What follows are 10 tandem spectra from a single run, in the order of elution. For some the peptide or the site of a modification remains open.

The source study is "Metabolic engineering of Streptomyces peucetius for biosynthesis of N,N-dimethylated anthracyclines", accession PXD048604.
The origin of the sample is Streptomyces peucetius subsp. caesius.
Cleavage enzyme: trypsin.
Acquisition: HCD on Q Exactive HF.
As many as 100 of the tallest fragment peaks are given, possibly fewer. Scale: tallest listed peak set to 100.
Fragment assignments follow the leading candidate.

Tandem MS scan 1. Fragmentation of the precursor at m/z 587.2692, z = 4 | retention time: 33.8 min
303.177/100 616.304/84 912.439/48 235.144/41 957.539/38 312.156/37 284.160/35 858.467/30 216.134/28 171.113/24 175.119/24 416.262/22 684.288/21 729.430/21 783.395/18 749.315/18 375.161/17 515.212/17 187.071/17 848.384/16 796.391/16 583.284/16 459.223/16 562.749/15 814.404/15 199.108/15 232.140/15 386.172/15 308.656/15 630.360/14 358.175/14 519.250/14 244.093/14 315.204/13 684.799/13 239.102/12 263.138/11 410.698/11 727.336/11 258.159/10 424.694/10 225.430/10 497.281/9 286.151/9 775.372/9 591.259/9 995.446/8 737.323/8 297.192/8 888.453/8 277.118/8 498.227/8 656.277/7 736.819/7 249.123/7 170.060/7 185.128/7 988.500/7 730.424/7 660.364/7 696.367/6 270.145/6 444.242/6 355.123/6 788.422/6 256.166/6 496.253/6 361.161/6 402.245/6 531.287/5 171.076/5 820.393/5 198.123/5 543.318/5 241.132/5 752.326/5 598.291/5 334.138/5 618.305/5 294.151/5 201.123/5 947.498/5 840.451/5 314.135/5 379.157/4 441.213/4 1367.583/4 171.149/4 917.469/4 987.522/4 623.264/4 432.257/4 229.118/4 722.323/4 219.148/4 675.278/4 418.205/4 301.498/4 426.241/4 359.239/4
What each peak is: 175.119: y(1) +R; 303.177: y(2) +Q; 418.205: y(3) +D; 519.250: y(4) +T; 616.304: y(5) +P; 308.656: y(5)^2; 814.404: y(7) +PT; 749.315: b(7); 375.161: b(7)^2; 848.384: b(8) +V; 424.694: b(8)^2; 995.446: b(9) +F; 498.227: b(9)^2; 562.749: b(10)^2 +E; 591.259: b(11)^2 +G; 1367.583: b(13) +EG; 684.288: b(13)^2; 286.151: y(2)-NH3; 598.291: y(5)-H2O; 796.391: y(7)-H2O; 675.278: b(13)-H2O^2; 820.393: a(8); 244.093: internal GEG; 314.135: internal PTD; 334.138: internal FEG; 459.223: internal YPTP
Call: C(+57.02)GSHLGHVFEGEGYPTPTDQR isolated at M+2
Certainty: 99%
Bonds covered: 12 of 20
Organism: Streptomyces peucetius

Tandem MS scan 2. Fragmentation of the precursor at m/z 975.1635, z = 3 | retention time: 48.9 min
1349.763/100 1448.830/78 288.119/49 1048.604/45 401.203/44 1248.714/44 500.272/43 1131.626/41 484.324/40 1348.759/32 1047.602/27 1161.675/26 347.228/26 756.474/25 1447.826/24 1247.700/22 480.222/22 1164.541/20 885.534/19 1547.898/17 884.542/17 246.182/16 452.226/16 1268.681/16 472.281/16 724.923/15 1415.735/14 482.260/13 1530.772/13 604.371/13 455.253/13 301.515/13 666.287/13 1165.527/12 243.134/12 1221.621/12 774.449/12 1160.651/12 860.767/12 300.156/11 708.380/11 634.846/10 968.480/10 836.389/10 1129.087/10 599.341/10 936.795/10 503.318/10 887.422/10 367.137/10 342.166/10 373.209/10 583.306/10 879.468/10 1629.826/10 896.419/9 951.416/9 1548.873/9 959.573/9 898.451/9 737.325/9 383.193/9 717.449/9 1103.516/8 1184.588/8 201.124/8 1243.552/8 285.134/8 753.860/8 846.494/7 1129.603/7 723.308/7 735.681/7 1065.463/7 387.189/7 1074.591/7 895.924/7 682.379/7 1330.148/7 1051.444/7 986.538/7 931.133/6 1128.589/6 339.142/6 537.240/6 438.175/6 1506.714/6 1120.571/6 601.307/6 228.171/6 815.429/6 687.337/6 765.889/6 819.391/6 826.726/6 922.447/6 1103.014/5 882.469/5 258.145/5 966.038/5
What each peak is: 246.182: y(2) +VK; 347.228: y(3) +T; 503.318: y(5) +GV; 604.371: y(6) +T; 717.449: y(7) +L; 846.494: y(8) +E; 959.573: y(9) +L; 1074.591: y(10) +D; 1131.626: y(11) +G; 1268.681: y(12) +H; 634.846: y(12)^2; 1415.735: y(13) +F; 708.380: y(13)^2; 1530.772: y(14) +D; 765.889: y(14)^2; 1629.826: y(15) +V; 815.429: y(15)^2; 879.468: y(16)^2 +K; 1128.589: y(21)^2; 1221.621: y(23)^2 +GE; 898.451: y(26)^3 +GGH; 936.795: y(27)^3 +N(+0.98); 480.222: b(5); 537.240: b(6) +G; 666.287: b(7) +E; 737.325: b(8) +A; 836.389: b(9) +V; 951.416: b(10) +D; 1065.463: b(11) +N; 1164.541: b(12) +V; 1506.714: b(15) +KVD; 753.860: b(15)^2; 895.924: b(17)^2 +FH; 1103.014: b(21)^2; 228.171: y(2)-H2O; 1184.588: y(22)-NH3^2; 687.337: b(14)-H2O^2; 887.422: b(17)-NH3^2; 1330.148: b(26)-NH3^2; 201.124: a(2); 258.145: a(3); 452.226: a(5); 968.480: precursor-H2O^3; 300.156: internal EAV; 367.137: internal N(+0.98)GGH; 401.203: internal ELTG; 896.419: b(17)^2 M+1; 1103.516: b(21)^2 M+1; 1129.087: y(21)^2 M+1
Call: IN(+0.98)GGHGEAVDNVKVDFHGDLELTGVTVK isolated at M+2
Certainty: 90%
Bonds covered: 23 of 27

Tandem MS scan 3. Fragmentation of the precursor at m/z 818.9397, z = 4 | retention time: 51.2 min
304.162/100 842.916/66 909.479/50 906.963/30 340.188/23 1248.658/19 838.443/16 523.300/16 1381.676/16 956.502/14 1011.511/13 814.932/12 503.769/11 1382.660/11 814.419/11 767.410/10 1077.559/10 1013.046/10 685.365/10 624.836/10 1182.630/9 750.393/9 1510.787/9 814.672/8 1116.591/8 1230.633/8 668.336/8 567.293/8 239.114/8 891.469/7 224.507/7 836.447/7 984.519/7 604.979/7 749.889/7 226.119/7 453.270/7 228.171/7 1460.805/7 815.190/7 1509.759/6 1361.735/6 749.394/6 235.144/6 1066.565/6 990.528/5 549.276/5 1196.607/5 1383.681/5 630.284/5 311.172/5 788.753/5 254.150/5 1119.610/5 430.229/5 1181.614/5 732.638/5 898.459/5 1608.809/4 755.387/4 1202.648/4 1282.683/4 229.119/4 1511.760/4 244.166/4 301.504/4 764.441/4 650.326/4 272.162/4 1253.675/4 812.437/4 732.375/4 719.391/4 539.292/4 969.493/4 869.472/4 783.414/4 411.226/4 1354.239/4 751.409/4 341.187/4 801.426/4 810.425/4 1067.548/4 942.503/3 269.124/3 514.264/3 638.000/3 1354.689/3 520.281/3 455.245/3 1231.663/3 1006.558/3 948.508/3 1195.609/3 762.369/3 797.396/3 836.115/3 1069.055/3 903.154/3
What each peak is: 304.162: y(2) +ER; 630.284: y(5) +PND; 685.365: y(12)^2; 749.889: y(13)^2 +E; 842.916: y(15)^2 +GE; 906.963: y(16)^2 +K; 604.979: y(16)^3; 956.502: y(17)^2 +V; 638.000: y(17)^3; 1013.046: y(18)^2 +I; 1077.559: y(19)^2 +E; 1182.630: y(21)^2 +PI; 788.753: y(21)^3; 812.437: y(22)^3 +A; 1253.675: y(23)^2 +A; 836.115: y(23)^3; 948.508: y(26)^3 +HTV; 430.229: b(4); 567.293: b(5) +H; 668.336: b(6) +T; 767.410: b(7) +V; 838.443: b(8) +A; 909.479: b(9) +A; 455.245: b(9)^2; 503.769: b(10)^2 +P; 1119.610: b(11) +I; 1248.658: b(12) +E; 624.836: b(12)^2; 1361.735: b(13) +I; 1460.805: b(14) +V; 990.528: b(28)^3; 1195.609: y(10)-H2O; 1196.607: y(10)-NH3; 898.459: y(16)-NH3^2; 1069.055: y(19)-NH3^2; 311.172: b(3)-H2O; 549.276: b(5)-H2O; 650.326: b(6)-H2O; 749.394: b(7)-H2O; 891.469: b(9)-H2O; 1230.633: b(12)-H2O; 539.292: a(5); 814.672: precursor-NH3^4; 228.171: internal VK; 239.114: internal TH; 254.150: internal TVA-H2O; 272.162: internal TVA; 340.188: internal PIE; 411.226: internal APIE; 453.270: internal PIEI; 750.393: y(13)^2 M+1; 836.447: y(23)^3 M+1
Call: (+57.02)-GTLTHTVAAPIEIVKGEEGVLNVTRPNDER
Certainty: 30%
Close rivals: GTLTH(+57.02)TVAAPIEIVKGEEGVLNVTRPNDER - 25%

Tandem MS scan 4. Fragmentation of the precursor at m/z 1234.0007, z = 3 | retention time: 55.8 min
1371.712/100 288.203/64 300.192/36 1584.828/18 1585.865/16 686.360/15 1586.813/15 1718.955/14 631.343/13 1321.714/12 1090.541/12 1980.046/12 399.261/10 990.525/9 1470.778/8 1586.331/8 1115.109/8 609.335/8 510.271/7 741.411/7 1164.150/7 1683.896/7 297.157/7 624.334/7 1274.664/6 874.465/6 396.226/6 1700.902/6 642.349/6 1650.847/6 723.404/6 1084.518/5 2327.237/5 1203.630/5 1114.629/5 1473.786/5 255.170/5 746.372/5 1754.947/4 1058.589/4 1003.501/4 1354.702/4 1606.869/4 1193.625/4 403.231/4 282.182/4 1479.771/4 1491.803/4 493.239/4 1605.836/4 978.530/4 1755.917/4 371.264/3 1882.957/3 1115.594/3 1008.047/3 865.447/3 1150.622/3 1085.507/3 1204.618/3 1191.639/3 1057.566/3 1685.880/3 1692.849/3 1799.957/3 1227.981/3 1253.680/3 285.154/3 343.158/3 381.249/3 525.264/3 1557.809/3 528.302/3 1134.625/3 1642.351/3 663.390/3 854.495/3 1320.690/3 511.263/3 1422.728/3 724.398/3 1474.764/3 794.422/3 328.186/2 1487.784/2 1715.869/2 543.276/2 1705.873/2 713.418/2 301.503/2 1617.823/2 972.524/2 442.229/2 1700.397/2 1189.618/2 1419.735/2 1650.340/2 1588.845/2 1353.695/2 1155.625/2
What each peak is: 288.203: y(2) +LR; 403.231: y(3) +D; 631.343: y(5) +VE; 746.372: y(6) +D; 874.465: y(7) +K; 1003.501: y(8) +E; 1090.541: y(9) +S; 1203.630: y(10) +L; 1274.664: y(11) +A; 1371.712: y(12) +P; 686.360: y(12)^2; 1470.778: y(13) +V; 1584.828: y(14) +N; 1683.896: y(15) +V; 1754.947: y(16) +A; 1882.957: y(18) +GA; 1980.046: y(19) +P; 990.525: y(19)^2; 1422.728: y(27)^2; 1585.865: y(31)^2; 1650.340: y(32)^2 +E; 300.192: b(3) +SIV; 399.261: b(4) +V; 528.302: b(5) +E; 642.349: b(7) +GG; 741.411: b(8) +V; 854.495: b(9) +I; 1193.625: b(12) +SDH; 1321.714: b(13) +K; 1491.803: b(15) +GI; 1605.836: b(16) +N; 1718.955: b(17) +L; 972.524: b(20)^2 +PGA; 1008.047: b(21)^2 +A; 1057.566: b(22)^2 +V; 2327.237: b(24) +NV; 1164.150: b(24)^2; 1705.873: b(34)^2; 1353.695: y(12)-H2O; 1354.702: y(12)-NH3; 282.182: b(3)-H2O; 381.249: b(4)-H2O; 624.334: b(7)-H2O; 723.404: b(8)-H2O; 1473.786: b(15)-H2O; 1474.764: b(15)-NH3; 1588.845: b(16)-NH3; 794.422: b(16)-H2O^2; 1700.902: b(17)-H2O; 1155.625: b(24)-NH3^2; 371.264: a(4); 713.418: a(8); 285.154: internal GIN; 297.157: internal PGAA; 328.186: internal VVE; 396.226: internal PGAAV; 510.271: internal PGAAVN; 1650.847: y(32)^2 M+1
Call: SIVVEGGVISDHKGINLPGAAVNVPALSEKDVEDLR isolated at M+2
Certainty: 85%
Close rivals: SIVVEGGVISDHKGIN(+0.98)LPGAAVNVPALSEKDVEDLR isolated at M+1 - 10%
Bonds covered: 26 of 35

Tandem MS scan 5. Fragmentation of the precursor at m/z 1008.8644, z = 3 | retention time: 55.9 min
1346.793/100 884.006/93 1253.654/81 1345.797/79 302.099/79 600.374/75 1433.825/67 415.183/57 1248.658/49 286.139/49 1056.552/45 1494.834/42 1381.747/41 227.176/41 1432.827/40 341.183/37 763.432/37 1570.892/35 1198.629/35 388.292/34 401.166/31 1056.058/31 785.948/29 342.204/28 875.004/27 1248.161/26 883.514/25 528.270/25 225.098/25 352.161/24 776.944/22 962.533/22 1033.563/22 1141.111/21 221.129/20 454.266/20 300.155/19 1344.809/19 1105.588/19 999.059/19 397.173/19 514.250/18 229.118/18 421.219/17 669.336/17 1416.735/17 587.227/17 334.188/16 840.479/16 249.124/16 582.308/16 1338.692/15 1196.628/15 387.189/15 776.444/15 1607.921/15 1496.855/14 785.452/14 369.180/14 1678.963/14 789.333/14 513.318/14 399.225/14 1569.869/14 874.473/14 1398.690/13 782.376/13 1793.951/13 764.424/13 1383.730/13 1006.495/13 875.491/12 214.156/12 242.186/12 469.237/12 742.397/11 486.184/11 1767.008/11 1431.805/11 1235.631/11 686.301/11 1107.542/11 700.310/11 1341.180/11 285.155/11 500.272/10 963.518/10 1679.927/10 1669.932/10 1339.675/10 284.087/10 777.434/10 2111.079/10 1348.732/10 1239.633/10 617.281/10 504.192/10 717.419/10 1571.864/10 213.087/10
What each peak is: 388.292: y(3) +KLK; 600.374: y(5) +PD; 763.432: y(6) +Y; 962.533: y(8) +AQ; 1033.563: y(9) +A; 1196.628: y(10) +Y; 1253.654: y(11) +G; 1381.747: y(12) +K; 1494.834: y(13) +L; 1607.921: y(14) +I; 1678.963: y(15) +A; 2111.079: y(19); 1056.058: y(19)^2; 1105.588: y(20)^2 +V; 1141.111: y(21)^2 +A; 1198.629: y(22)^2 +D; 1248.161: y(23)^2 +V; 1341.180: y(25)^2 +GE; 1398.690: y(26)^2 +D; 227.176: b(2) +LL; 342.204: b(3) +D; 399.225: b(4) +G; 528.270: b(5) +E; 242.186: y(2)-H2O; 874.473: y(7)-NH3; 1235.631: y(11)-H2O; 1239.633: y(23)-NH3^2; 500.272: a(5); 284.087: internal DGE-H2O; 286.139: internal LDG; 300.155: internal DAI; 302.099: internal DGE; 341.183: internal PDK; 387.189: internal DAVT; 401.166: internal DGEV; 415.183: internal LDGE; 454.266: internal PDKL; 1056.552: y(19)^2 M+1; 1248.658: y(23)^2 M+1
Call: LLDGEVDAVTTDDAILKGYAAQYPDKLK isolated at M+2
Certainty: 99%
Bonds covered: 19 of 27

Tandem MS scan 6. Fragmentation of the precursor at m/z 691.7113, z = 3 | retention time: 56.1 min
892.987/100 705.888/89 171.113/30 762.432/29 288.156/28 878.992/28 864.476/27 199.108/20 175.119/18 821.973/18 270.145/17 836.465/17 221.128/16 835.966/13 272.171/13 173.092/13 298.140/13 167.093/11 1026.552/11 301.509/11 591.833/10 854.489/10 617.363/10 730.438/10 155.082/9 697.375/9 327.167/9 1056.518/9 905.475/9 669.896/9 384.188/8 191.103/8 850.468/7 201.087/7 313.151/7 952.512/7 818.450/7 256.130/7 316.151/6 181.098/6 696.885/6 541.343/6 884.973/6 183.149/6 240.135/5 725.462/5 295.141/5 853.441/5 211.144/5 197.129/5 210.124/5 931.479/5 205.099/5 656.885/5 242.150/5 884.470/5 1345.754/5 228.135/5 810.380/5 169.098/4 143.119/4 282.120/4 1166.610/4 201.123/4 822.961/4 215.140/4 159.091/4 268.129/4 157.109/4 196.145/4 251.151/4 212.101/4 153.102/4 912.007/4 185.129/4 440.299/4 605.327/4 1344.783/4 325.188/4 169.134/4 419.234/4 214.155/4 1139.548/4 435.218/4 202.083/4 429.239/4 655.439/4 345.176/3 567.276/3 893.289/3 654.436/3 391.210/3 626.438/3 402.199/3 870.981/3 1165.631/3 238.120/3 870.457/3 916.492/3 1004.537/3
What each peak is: 191.103: y(2) +TA; 288.156: y(3) +P; 345.176: y(4) +G; 402.199: y(5) +G; 440.299: b(4); 541.343: b(5) +T; 654.436: b(6) +L; 725.462: b(7) +A; 1026.552: b(10) +EGD; 591.833: b(11)^2 +R; 705.888: b(13)^2 +ID; 762.432: b(14)^2 +I; 835.966: b(15)^2 +F; 864.476: b(16)^2 +G; 892.987: b(17)^2 +G; 173.092: y(2)-H2O; 270.145: y(3)-H2O; 327.167: y(4)-H2O; 384.188: y(5)-H2O; 1165.631: b(11)-NH3; 696.885: b(13)-H2O^2; 697.375: b(13)-NH3^2; 884.470: b(17)-NH3^2; 626.438: a(6); 155.082: internal GP; 171.113: internal PT-CO; 181.098: internal PT-H2O; 185.129: internal AI; 197.129: internal TL-H2O; 199.108: internal PT; 201.087: internal AE; 201.123: internal VT; 205.099: internal FG; 212.101: internal GGP; 215.140: internal TL; 238.120: internal GPT-H2O; 256.130: internal GPT; 313.151: internal GGPT; 655.439: b(6) M+1; 836.465: b(15)^2 M+1; 884.973: b(17)-NH3^2 M+1
Call: RAIVTLAEGDRIDIFGGPTA isolated at M+1
Certainty: 99%
Bonds covered: 12 of 19
Organism: Streptomyces peucetius

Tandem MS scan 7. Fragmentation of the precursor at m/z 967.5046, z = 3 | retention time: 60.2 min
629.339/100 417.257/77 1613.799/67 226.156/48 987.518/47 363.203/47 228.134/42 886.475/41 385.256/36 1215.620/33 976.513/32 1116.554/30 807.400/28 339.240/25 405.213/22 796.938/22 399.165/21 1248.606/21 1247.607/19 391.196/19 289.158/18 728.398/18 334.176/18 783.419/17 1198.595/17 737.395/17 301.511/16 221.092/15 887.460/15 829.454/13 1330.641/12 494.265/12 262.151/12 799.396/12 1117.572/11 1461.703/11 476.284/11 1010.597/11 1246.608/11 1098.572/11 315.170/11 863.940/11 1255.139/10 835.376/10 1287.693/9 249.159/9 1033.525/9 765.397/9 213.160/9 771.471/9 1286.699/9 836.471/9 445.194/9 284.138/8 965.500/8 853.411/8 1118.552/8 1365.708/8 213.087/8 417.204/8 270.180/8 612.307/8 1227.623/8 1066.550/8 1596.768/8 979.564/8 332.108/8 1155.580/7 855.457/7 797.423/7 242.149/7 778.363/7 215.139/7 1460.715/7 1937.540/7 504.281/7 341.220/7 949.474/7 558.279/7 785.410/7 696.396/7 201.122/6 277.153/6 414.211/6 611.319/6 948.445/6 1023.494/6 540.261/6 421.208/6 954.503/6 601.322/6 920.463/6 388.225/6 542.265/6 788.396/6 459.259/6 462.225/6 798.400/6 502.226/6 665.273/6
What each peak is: 289.158: y(3) +GGR; 417.257: y(4) +K; 629.339: y(6) +PD; 315.170: y(6)^2; 728.398: y(7) +V; 829.454: y(8) +T; 886.475: y(9) +G; 987.518: y(10) +T; 494.265: y(10)^2; 1116.554: y(11) +E; 1215.620: y(12) +V; 1330.641: y(13) +D; 1613.799: y(15) +PW; 807.400: y(15)^2; 863.940: y(16)^2 +L; 976.513: y(18)^2 +PK; 1198.595: y(22)^2; 1255.139: y(23)^2 +L; 228.134: b(3) +AVG; 391.196: b(4) +Y; 504.281: b(5) +L; 835.376: b(8) +SDE; 1286.699: b(12); 785.410: b(14)^2 +PW; 611.319: y(6)-H2O; 612.307: y(6)-NH3; 1098.572: y(11)-H2O; 1596.768: y(15)-NH3; 798.400: y(15)-H2O^2; 363.203: a(4); 476.284: a(5); 201.122: internal LS; 213.087: internal PD; 221.092: internal GY; 226.156: internal PK; 249.159: internal YL-CO; 277.153: internal YL; 284.138: internal PW; 332.108: internal SDE; 334.176: internal GYL; 339.240: internal LPK; 399.165: internal PWD; 421.208: internal GYLS; 445.194: internal LSDE; 737.395: internal PKLPWD; 1287.693: b(12) M+1
Call: AVGYLSDELPKLPWDVETGTVPDKGGR isolated at M+1
Certainty: 99%
Bonds covered: 17 of 26

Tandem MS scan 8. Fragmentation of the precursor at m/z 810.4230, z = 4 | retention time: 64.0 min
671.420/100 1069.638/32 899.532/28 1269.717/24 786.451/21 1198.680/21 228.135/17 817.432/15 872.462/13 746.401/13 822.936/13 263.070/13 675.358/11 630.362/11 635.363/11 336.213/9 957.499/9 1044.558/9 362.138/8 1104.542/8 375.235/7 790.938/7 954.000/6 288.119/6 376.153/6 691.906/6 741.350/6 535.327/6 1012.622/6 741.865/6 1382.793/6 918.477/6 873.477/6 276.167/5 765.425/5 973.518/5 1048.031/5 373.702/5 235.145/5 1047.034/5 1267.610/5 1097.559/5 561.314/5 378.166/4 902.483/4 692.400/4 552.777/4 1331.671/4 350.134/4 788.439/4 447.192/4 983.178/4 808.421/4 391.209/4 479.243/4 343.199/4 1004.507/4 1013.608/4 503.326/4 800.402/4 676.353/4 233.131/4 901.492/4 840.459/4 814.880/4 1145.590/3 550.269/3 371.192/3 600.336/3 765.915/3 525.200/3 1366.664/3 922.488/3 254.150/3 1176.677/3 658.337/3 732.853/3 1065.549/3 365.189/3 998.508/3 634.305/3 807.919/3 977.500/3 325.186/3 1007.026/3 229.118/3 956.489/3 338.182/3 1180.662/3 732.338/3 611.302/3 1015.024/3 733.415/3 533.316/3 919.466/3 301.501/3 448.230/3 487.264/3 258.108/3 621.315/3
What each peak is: 276.167: y(2) +TR; 375.235: y(3) +V; 503.326: y(4) +K; 671.420: y(6) +PA; 336.213: y(6)^2; 786.451: y(7) +D; 899.532: y(8) +I; 1012.622: y(9) +I; 1069.638: y(10) +G; 535.327: y(10)^2; 1198.680: y(11) +E; 1269.717: y(12) +A; 635.363: y(12)^2; 1382.793: y(13) +I; 691.906: y(13)^2; 765.425: y(14)^2 +M(+15.99); 822.936: y(15)^2 +D; 872.462: y(16)^2 +V; 954.000: y(17)^2 +Y; 1047.034: y(19)^2 +GE; 1097.559: y(20)^2 +T; 228.135: b(2) +NL; 325.186: b(3) +P; 675.358: b(7); 338.182: b(7)^2; 788.439: b(8) +L; 902.483: b(9) +N; 973.518: b(10) +A; 487.264: b(10)^2; 1044.558: b(11) +A; 1331.671: b(14) +TGE; 1180.662: y(11)-H2O; 790.938: y(15)-CH4SO^2; 658.337: b(7)-NH3; 956.489: b(10)-NH3; 229.118: internal ID; 254.150: internal PVG; 258.108: internal AEG; 263.070: internal DM(+15.99); 288.119: internal TGE; 350.134: internal GEY; 362.138: internal VDM(+15.99); 371.192: internal IAEG; 376.153: internal DM(+15.99)I; 378.166: internal YVD; 391.209: internal PVGH; 447.192: internal DM(+15.99)IA; 448.230: internal PVGHG; 525.200: internal YVDM(+15.99); 561.314: internal PVGHGL; 957.499: b(10)-NH3 M+1
Call: NLPVGHGLNAATGEYVDM(+15.99)IAEGIIDPAKVTR isolated at M+1
Certainty: 99%
Bonds covered: 23 of 30
Organism: Streptomyces peucetius

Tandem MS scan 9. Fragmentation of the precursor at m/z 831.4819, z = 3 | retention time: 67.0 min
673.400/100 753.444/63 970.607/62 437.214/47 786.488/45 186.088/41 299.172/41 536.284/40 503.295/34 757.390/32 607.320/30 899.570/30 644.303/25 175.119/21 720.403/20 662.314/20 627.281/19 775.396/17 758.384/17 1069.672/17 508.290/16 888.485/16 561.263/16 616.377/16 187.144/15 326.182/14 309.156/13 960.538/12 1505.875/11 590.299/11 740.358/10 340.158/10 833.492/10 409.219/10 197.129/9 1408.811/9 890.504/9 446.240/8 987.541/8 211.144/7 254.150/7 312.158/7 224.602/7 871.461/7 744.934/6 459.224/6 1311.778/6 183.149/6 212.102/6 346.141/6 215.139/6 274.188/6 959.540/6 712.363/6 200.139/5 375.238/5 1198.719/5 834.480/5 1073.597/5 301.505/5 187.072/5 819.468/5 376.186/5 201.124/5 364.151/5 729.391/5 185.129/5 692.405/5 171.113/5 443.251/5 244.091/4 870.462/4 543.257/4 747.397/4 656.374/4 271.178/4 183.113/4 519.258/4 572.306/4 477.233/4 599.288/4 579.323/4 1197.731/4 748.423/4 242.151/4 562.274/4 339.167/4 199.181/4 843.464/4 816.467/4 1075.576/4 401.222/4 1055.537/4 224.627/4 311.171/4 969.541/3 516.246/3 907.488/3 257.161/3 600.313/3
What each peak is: 175.119: y(1) +R; 274.188: y(2) +V; 375.238: y(3) +T; 503.295: y(5) +GA; 616.377: y(6) +I; 673.400: y(7) +G; 786.488: y(8) +L; 899.570: y(9) +I; 970.607: y(10) +A; 1069.672: y(11) +V; 1197.731: y(12) +Q; 1311.778: y(13) +N; 1505.875: y(15) +PP; 753.444: y(15)^2; 186.088: b(2) +(+57.02)-GA; 299.172: b(3) +L; 446.240: b(4) +F; 561.263: b(5) +D; 662.314: b(6) +T; 775.396: b(7) +I; 888.485: b(8) +I; 257.161: y(2)-NH3; 656.374: y(7)-NH3; 744.934: y(15)-NH3^2; 543.257: b(5)-H2O; 644.303: b(6)-H2O; 757.390: b(7)-H2O; 969.541: b(9)-H2O; 271.178: a(3); 171.113: internal VA; 183.113: internal TV-H2O; 185.129: internal AL; 187.144: internal TI-CO; 197.129: internal VP; 201.124: internal TV; 212.102: internal PN; 215.139: internal TI; 242.151: internal IGA; 309.156: internal PPN; 346.141: internal FDT-H2O; 364.151: internal FDT; 376.186: internal LFD; 437.214: internal PPNQ; 443.251: internal DTII; 477.233: internal LFDT; 536.284: internal PPNQV; 607.320: internal PPNQVA
Call: (+57.02)-GALFDTIIVPPNQVAILGIGATVR
Certainty: 70%

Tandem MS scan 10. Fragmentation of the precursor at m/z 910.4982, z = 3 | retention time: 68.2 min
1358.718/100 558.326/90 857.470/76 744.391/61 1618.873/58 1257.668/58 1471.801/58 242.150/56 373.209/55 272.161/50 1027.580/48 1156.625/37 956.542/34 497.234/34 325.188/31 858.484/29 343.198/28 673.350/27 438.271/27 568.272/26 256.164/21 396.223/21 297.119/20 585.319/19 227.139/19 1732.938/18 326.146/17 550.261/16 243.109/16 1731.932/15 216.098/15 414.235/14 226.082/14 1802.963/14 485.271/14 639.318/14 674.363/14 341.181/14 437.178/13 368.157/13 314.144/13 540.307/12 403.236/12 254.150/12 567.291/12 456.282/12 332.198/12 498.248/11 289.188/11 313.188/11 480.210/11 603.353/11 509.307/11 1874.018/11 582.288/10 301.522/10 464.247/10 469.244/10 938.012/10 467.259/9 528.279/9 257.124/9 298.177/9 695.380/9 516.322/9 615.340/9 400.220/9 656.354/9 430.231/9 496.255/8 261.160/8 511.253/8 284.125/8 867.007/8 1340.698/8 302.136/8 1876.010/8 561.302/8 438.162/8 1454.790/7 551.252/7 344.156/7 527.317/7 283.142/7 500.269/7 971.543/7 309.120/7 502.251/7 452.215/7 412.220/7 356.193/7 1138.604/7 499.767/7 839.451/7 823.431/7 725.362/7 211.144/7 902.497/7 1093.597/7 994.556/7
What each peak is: 373.209: y(3) +PEK; 558.326: y(4) +K(+57.02); 673.350: y(5) +D; 744.391: y(6) +A; 857.470: y(7) +I; 956.542: y(8) +V; 1027.580: y(9) +A; 1156.625: y(10) +E; 1257.668: y(11) +T; 1358.718: y(12) +T; 1471.801: y(13) +L; 1618.873: y(14) +F; 1874.018: y(17) +AAL; 272.161: b(3) +SAL; 400.220: b(4) +Q; 1138.604: y(10)-H2O; 1340.698: y(12)-H2O; 254.150: b(3)-H2O; 496.255: b(5)-H2O; 497.234: b(5)-NH3; 567.291: b(6)-H2O; 568.272: b(6)-NH3; 725.362: b(8)-H2O; 1093.597: b(12)-H2O; 1454.790: b(15)-H2O; 242.150: internal LQ; 243.109: internal QN; 256.164: internal IAA; 257.124: internal NAA; 261.160: internal LF; 284.125: internal TEA-H2O; 302.136: internal TEA; 313.188: internal ALQ; 314.144: internal QNA; 332.198: internal ALF; 343.198: internal AASI; 344.156: internal NAAS; 356.193: internal LQN; 403.236: internal AALF; 412.220: internal K(+57.02)PE; 469.244: internal ADK(+57.02)P; 485.271: internal IADK(+57.02)
Call: SALQNAASIAALFLTTEAVIADK(+57.02)PEK
Certainty: 55%
Close rivals: SALQNAASIAALFLTTEAVIADKPE(+57.02)K - 15%